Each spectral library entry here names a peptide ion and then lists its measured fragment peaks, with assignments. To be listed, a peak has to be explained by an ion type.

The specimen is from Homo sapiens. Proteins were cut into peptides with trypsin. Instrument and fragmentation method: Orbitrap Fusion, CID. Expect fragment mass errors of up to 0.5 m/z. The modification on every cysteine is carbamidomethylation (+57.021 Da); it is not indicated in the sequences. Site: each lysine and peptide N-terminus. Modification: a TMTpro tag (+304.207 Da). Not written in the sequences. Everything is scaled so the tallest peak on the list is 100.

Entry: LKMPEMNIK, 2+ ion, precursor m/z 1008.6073
451.34	42	y1
564.42	15	y2
678.44	18	y3
726.89	19	b7++
783.51	19	b8++
800.01	30	y8++
809.55	31	y4
850.65	62	b2
953.71	17	a3
981.70	99	b3
982.73	19	b3 M+1
999.92	41	parent-H2O++
1035.62	100	y6
1036.59	28	y6 M+1
1166.63	45	y7
1167.65	14	y7 M+1
1207.79	31	b5
1208.78	12	b5 M+1
1338.80	20	b6
1452.80	29	b7
1565.93	58	b8
1566.94	25	b8 M+1
1598.93	23	y8
Estimated confidence: 99%

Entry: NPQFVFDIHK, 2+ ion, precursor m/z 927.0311
419.22	32	b1
451.31	60	y1
588.41	32	y2
644.29	30	b3
701.52	69	y3
873.53	29	b5-NH3
890.68	100	b5
891.58	45	b5 M+1
917.85	82	parent-H2O++
963.66	58	y5
1152.62	92	b7
1153.60	35	b7 M+1
1209.83	49	y7
1265.70	37	b8
1402.70	33	b9
1434.77	77	y9
1435.81	35	y9 M+1
Estimated confidence: 99%

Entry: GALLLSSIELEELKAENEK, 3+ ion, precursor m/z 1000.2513
451.37	37	y1
546.35	26	b3
659.46	39	b4
694.44	39	y3
720.52	26	y7++
772.56	41	b5
785.23	30	y8++
823.53	39	y4
859.60	25	b6
894.55	92	y5
905.95	24	y10++
970.80	24	y11++
1053.10	83	b14++
1088.66	52	b15++
1113.99	30	y14++
1153.41	100	b16++
1170.85	46	y15++
1188.82	37	b9
1210.38	45	b17++
1227.44	30	y16++
1275.04	98	b18++
1283.94	31	y17++
1326.88	30	y6
1430.83	28	b11
1559.80	25	b12
Estimated confidence: 99%

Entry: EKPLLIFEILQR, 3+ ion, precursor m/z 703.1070
433.68	67	b2++
434.28	43	b1
529.34	48	y4
530.36	13	y4 M+1
595.35	84	b5++
652.09	100	b6++
658.44	15	y5
725.61	39	b7++
789.91	93	b8++
805.49	44	y6
806.45	14	y6 M+1
837.78	72	y11++ or b9-H2O++
846.76	66	b9++
918.55	37	y7
919.58	16	y7 M+1
1031.63	20	y8
1241.81	59	y10
1242.80	31	y10 M+1
Estimated confidence: 99%